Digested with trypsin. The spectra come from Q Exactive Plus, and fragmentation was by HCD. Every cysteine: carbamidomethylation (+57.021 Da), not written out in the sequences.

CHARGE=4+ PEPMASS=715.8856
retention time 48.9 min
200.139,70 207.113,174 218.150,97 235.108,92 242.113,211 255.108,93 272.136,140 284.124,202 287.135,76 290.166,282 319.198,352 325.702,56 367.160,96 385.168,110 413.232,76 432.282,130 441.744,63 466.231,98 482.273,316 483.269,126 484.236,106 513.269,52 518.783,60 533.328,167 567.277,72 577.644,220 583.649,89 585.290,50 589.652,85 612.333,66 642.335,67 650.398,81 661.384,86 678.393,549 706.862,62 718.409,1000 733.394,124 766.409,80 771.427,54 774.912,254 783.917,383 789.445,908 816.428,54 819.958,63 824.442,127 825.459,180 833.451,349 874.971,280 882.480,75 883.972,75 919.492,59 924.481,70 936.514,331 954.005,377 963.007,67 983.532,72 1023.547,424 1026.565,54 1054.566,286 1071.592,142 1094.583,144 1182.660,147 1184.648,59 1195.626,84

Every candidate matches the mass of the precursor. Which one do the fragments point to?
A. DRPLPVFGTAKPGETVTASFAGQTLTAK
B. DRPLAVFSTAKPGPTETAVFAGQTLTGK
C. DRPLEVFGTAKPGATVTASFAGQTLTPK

A = DRPLPVFGTAKPGETVTASFAGQTLTAK. Count the b and y ions that match: 30 for A, 2 for B and 3 for C.

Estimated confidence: near certain
Identified fragments: 200.139: y2-H2O, 207.113: int SF-CO, 218.150: y2, 235.108: int SF, 255.108: b2-NH3, 272.136: b2, 284.124: int PGE, 287.135: int GQT, 290.166: b5^2, 319.198: y3, 413.232: b7^2, 432.282: y4, 441.744: b8^2, 482.273: b4, 483.269: b9-H2O^2, 484.236: int PGETV, 518.783: b10-H2O^2, 533.328: y5, 585.290: int PGETVT, 589.652: b17^3, 642.335: b19^3, 650.398: a6, 661.384: y6, 678.393: b6, 718.409: y7, 733.394: b14^2, 771.427: y8-H2O, 774.912: b15-H2O^2, 783.917: b15^2, 789.445: y8, 824.442: b16-H2O^2, 825.459: b7, 833.451: b16^2, 874.971: b17-H2O^2, 882.480: b8, 883.972: b17^2, 919.492: b18^2, 936.514: y9, 954.005: b19-H2O^2, 963.007: b19^2, 983.532: b9, 1023.547: y10, 1026.565: a10, 1054.566: b10, 1094.583: y11, 1182.660: b11, 1195.626: y12